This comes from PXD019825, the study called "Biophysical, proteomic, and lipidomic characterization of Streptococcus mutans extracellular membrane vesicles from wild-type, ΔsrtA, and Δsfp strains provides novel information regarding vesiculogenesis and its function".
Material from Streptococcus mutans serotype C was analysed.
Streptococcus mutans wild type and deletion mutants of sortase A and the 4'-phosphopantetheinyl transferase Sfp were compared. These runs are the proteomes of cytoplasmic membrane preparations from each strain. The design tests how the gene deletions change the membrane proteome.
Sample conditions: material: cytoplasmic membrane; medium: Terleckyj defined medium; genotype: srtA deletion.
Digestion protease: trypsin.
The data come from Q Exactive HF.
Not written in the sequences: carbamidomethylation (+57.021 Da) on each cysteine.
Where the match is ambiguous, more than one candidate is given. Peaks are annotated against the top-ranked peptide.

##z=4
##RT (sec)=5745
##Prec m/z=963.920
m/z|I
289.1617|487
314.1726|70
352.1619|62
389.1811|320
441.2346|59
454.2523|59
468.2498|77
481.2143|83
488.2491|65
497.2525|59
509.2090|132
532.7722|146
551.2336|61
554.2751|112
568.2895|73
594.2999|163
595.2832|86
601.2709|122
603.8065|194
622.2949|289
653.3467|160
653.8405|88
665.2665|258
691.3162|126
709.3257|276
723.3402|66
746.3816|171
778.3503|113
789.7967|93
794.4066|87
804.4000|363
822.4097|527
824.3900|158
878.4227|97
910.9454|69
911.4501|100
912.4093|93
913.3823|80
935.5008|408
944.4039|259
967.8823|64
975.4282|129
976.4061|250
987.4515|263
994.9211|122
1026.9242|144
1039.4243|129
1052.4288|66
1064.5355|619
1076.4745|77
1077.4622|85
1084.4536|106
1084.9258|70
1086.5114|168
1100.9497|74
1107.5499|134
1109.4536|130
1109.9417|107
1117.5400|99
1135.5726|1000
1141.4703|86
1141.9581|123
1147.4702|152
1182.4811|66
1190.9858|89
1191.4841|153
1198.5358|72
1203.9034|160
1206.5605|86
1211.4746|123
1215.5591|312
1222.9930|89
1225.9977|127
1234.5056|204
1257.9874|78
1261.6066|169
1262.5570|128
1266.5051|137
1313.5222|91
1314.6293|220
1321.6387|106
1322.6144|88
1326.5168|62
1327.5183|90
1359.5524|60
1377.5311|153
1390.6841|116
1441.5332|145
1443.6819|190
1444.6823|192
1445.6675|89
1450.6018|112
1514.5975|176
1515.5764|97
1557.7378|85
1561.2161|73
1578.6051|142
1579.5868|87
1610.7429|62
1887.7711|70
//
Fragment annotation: 289.16 -> y(2), 665.27 -> y(5), 778.35 -> y(6), 1039.42 -> y(8), 1211.47 -> y(10), 1326.52 -> y(11), 1441.53 -> y(12), 1578.61 -> y(13), 789.80 -> y(13)++, 976.41 -> y(16)++, 1026.92 -> y(17)++, 1141.47 -> y(19)++, 1222.99 -> y(20)++, 1266.51 -> y(21)++, 1359.55 -> y(22)++, 509.21 -> b(5), 622.29 -> b(6), 709.33 -> b(7), 822.41 -> b(8), 935.50 -> b(9), 468.25 -> b(9)++, 1064.54 -> b(10), 532.77 -> b(10)++, 1135.57 -> b(11), 568.29 -> b(11)++, 1321.64 -> b(12), 1206.56 -> b(21)++, 601.27 -> y(5)-CH4SO, 975.43 -> y(8)-CH4SO, 1377.53 -> y(12)-CH4SO, 1514.60 -> y(13)-CH4SO, 944.40 -> y(16)-CH4SO++, 967.88 -> y(16)-NH3++, 994.92 -> y(17)-CH4SO++, 1109.45 -> y(19)-CH4SO++, 1190.99 -> y(20)-CH4SO++, 1234.51 -> y(21)-CH4SO++, 1257.99 -> y(21)-NH3++, 691.32 -> b(7)-H2O, 804.40 -> b(8)-H2O, 1390.68 -> b(13)-H2O, 481.21 -> a(5), 594.30 -> a(6), 314.17 -> int(LEA), 1191.48 -> y(20)-CH4SO++ isotope, 1327.52 -> y(11) isotope
Suggested sequence: AANDHLSILEAWSYNDTPYLHDDGDNM[+15.9949]INM[+15.9949]DNR [0.99]
Chemical formula: C162H238N46O60S2; Explained intensity: 58%; Source protein: Glucosyltransferase-SI (gtfC, P13470); Protein positions: 506-538; Residues whose order the peaks leave open: A1-H5, N15-D16, P18-L20, G24-D25, N26-M27, N29-D31, N32-R33